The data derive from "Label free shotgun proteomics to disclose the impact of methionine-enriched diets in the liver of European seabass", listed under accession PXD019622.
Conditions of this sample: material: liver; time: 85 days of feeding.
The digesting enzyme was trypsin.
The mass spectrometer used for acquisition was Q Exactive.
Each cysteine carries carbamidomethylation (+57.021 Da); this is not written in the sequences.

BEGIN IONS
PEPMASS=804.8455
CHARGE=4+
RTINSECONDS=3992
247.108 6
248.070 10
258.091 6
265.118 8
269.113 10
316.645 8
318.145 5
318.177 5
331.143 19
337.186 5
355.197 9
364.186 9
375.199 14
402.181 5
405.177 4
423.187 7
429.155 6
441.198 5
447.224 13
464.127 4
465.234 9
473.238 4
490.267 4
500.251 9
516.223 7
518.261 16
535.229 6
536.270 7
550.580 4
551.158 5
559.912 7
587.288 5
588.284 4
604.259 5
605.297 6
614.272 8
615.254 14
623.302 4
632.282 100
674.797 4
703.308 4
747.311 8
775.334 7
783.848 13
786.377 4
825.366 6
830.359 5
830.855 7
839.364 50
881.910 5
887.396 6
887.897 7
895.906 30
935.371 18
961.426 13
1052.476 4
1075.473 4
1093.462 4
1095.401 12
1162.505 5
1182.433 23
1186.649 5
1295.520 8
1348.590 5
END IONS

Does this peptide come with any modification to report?
No reportable modification.

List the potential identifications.
CGLANPHTSHCLGSGQIMISCMGDPCGNGK, probability 99%

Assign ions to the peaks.
248.070 (int. SC), 258.091 (int. PC), 316.645 (y6^2), 318.177 (y3), 331.143 (b3), 375.199 (y4), 402.181 (b4), 429.155 (int. PCGN), 464.127 (int. CMGD), 516.223 (b5), 535.229 (y5), 559.912 (b16^3), 615.254 (y6-17), 632.282 (y6), 674.797 (b12^2), 703.308 (b13^2), 747.311 (y7), 775.334 (b15^2), 830.359 (b16-18^2), 830.855 (b16-17^2), 839.364 (b16^2), 887.396 (b17-17^2), 887.897 (b17-17^2 isotope), 895.906 (b17^2), 935.371 (y9), 961.426 (b18^2), 1052.476 (b20-18^2), 1075.473 (b10), 1095.401 (y10), 1182.433 (y11), 1295.520 (y12), 1348.590 (b12)